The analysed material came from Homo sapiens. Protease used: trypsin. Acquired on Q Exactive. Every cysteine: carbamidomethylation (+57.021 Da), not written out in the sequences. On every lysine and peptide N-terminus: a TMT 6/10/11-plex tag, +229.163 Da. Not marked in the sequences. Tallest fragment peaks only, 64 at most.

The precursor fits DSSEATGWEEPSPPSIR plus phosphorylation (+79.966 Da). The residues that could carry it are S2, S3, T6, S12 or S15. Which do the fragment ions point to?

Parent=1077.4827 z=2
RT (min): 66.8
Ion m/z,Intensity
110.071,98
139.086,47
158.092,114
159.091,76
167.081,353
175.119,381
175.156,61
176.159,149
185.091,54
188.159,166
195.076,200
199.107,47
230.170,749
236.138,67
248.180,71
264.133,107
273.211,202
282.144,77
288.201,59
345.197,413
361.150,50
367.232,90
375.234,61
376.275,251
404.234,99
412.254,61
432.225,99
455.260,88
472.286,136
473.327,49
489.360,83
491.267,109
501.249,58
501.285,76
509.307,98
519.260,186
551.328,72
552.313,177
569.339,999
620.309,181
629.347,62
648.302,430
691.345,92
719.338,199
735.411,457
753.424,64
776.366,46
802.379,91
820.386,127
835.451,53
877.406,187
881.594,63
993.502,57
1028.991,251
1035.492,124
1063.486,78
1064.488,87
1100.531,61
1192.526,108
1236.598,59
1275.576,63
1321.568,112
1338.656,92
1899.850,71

It is on S12, making the peptide DSSEATGWEEPS(+79.97)PPSIR. Placement on S12 fits y3 at 375.234, y4 at 472.286 and y5 at 569.339; placement on S15 does not. The fragment evidence, b6 at 820.386, b7 at 877.406 and b10 at 1321.568, agrees with S12 but not with T6. The modification must be on S12, not on S3, to fit b4 at 648.302, b5 at 719.338 and b7 at 877.406.

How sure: 0.99
Peak assignments: 158.09 is y1-NH3; 159.09 is imm(W); 167.08 is int. PS-H2O; 175.12 is y1; 185.09 is int. PS; 230.17 is cleaved tag; 264.13 is int. PPS-H2O; 282.14 is int. PPS; 288.20 is y2; 345.20 is b1; 375.23 is y3; 404.23 is a2; 432.23 is b2; 455.26 is y4-NH3; 472.29 is y4; 491.27 is a3; 501.25 is b3-H2O; 519.26 is b3; 551.33 is y5-H2O; 552.31 is y5-NH3; 569.34 is y5; 620.31 is a4; 648.30 is b4; 691.35 is a5; 719.34 is b5; 735.41 is y7-H3PO4; 802.38 is b6-H2O; 820.39 is b6; 877.41 is b7; 993.50 is y9-H3PO4; 1035.49 is a8; 1063.49 is b8; 1064.49 is b8 M+1; 1192.53 is b9; 1236.60 is y11-H3PO4; 1321.57 is b10